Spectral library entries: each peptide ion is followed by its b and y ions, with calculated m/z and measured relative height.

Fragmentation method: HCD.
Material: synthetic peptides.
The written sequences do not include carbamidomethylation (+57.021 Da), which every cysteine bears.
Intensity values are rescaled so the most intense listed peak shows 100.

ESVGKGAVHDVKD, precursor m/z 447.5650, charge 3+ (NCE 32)
{134.045, 69%} y1
{181.108, 2%} y3^2+
{217.082, 28%} b2
{262.140, 73%} y2
{307.151, 71%} y5^2+
{356.685, 10%} y6^2+
{361.208, 55%} y3
{420.714, 36%} y8^2+
{433.230, 4%} b9^2+
{476.235, 52%} y4
{484.762, 18%} y9^2+
{490.743, 18%} b10^2+
{513.272, 100%} y10^2+
{540.278, 21%} b11^2+
{562.807, 27%} y11^2+
{604.325, 5%} b12^2+
{606.323, 17%} y12^2+
{613.294, 52%} y5
{629.325, 7%} b7
{712.362, 10%} y6
{728.394, 5%} b8
{783.400, 4%} y7
{840.421, 38%} y8
{1025.537, 6%} y10

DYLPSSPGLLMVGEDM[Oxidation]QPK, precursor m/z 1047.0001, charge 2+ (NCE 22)
{244.166, 3%} y2
{279.098, 7%} b2
{392.182, 5%} b3
{489.234, 1%} b4
{663.298, 4%} b6
{715.855, 7%} y13^2+
{759.371, 1%} y14^2+
{820.351, 8%} y7
{851.413, 100%} y16^2+
{907.955, 12%} y17^2+
{919.419, 3%} y8
{930.457, 2%} b9
{1043.541, 3%} b10
{1050.459, 5%} y9
{1163.543, 4%} y10
{1174.581, 1%} b11
{1273.650, 2%} b12
{1430.702, 19%} y13
{1517.734, 3%} y14
{1701.819, 9%} y16

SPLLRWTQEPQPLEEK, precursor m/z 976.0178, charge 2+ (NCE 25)
{276.155, 31%} y2
{405.198, 13%} y3
{567.361, 8%} b5
{615.335, 100%} y5
{717.380, 9%} b12^2+
{838.444, 29%} b14^2+
{840.446, 91%} y7
{902.965, 37%} b15^2+
{932.502, 9%} y15^2+
{969.489, 11%} y8
{982.547, 36%} b8
{1111.589, 83%} b9
{1336.701, 69%} b11
{1546.838, 8%} b13

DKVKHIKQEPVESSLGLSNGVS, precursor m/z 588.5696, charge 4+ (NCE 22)
{106.050, 21%} y1
{205.118, 3%} y2
{434.922, 3%} b11^3+
{477.937, 7%} b12^3+
{506.947, 3%} b13^3+
{535.958, 7%} b14^3+
{573.653, 8%} b15^3+
{576.299, 5%} y6
{592.660, 11%} b16^3+
{630.355, 7%} b17^3+
{633.320, 3%} y7
{651.880, 4%} b11^2+
{659.365, 9%} b18^3+
{697.380, 4%} b19^3+
{716.387, 100%} b20^3+
{716.401, 100%} b12^2+
{749.409, 12%} b21^3+
{803.433, 8%} b14^2+
{888.486, 6%} b16^2+
{945.028, 4%} b17^2+
{1074.076, 6%} b20^2+

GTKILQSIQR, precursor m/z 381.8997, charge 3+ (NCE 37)
{159.076, 10%} b2
{175.119, 88%} y1
{208.634, 2%} y3^2+
{287.171, 14%} b3
{303.178, 96%} y2
{400.255, 61%} b4
{416.262, 37%} y3
{485.290, 6%} b9^2+
{503.294, 100%} y4
{513.340, 13%} b5
{631.352, 12%} y5
{728.430, 3%} b7
{744.436, 11%} y6
{841.514, 2%} b8
{857.520, 4%} y7

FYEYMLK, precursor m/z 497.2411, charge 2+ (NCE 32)
{147.113, 23%} y1
{260.197, 42%} y2
{311.139, 18%} b2
{391.237, 28%} y3
{423.707, 2%} y6^2+
{440.182, 5%} b3
{554.301, 40%} y4
{603.245, 1%} b4
{683.343, 100%} y5
{846.407, 70%} y6

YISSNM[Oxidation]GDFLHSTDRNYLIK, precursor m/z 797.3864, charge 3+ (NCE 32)
{147.113, 38%} y1
{260.197, 18%} y2
{277.155, 69%} b2
{364.187, 12%} b3
{555.301, 7%} y9^2+
{623.831, 19%} y10^2+
{680.373, 12%} y11^2+
{753.907, 26%} y12^2+
{806.488, 19%} y6
{839.931, 39%} y14^2+
{913.449, 13%} y15^2+
{927.907, 25%} b16^2+
{970.470, 32%} y16^2+
{1013.986, 20%} y17^2+
{1057.502, 100%} y18^2+
{1109.595, 33%} y9
{1246.654, 28%} y10
{1359.738, 11%} y11
{1506.806, 10%} y12

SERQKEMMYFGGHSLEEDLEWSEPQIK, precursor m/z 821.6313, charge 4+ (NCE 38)
{147.113, 22%} y1
{217.082, 7%} b2
{260.197, 19%} y2
{315.172, 4%} b5^2+
{373.183, 9%} b3
{379.693, 7%} b6^2+
{388.255, 6%} y3
{445.213, 7%} b7^2+
{485.308, 100%} y4
{501.242, 7%} b4
{556.913, 6%} b14^3+
{614.351, 10%} y5
{629.337, 10%} b5
{701.383, 34%} y6
{718.979, 5%} b18^3+
{791.350, 15%} b13^2+
{834.867, 7%} b14^2+
{887.462, 24%} y7
{891.409, 12%} b15^2+
{955.930, 8%} b16^2+
{1016.505, 10%} y8
{1020.460, 10%} b8
{1077.965, 28%} b18^2+
{1183.523, 6%} b9
{1444.635, 6%} b12

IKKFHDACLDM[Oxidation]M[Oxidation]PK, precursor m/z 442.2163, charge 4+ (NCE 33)
{147.113, 20%} y1
{196.104, 2%} y3^2+
{242.186, 11%} b2
{244.166, 82%} y2
{269.622, 3%} y4^2+
{280.829, 1%} b7^3+
{327.135, 2%} y5^2+
{327.708, 4%} b5^2+
{334.173, 4%} b8^3+
{370.281, 1%} b3
{383.677, 1%} y6^2+
{385.221, 12%} b6^2+
{391.201, 23%} y3
{420.740, 24%} b7^2+
{459.221, 1%} b11^3+
{500.755, 100%} b8^2+
{517.350, 2%} b4
{538.236, 46%} y4
{557.297, 15%} b9^2+
{614.811, 16%} b10^2+
{653.263, 31%} y5
{654.409, 3%} b5
{688.328, 2%} b11^2+
{766.347, 3%} y6
{769.436, 3%} b6
{840.473, 4%} b7
{926.378, 1%} y7
{1000.503, 3%} b8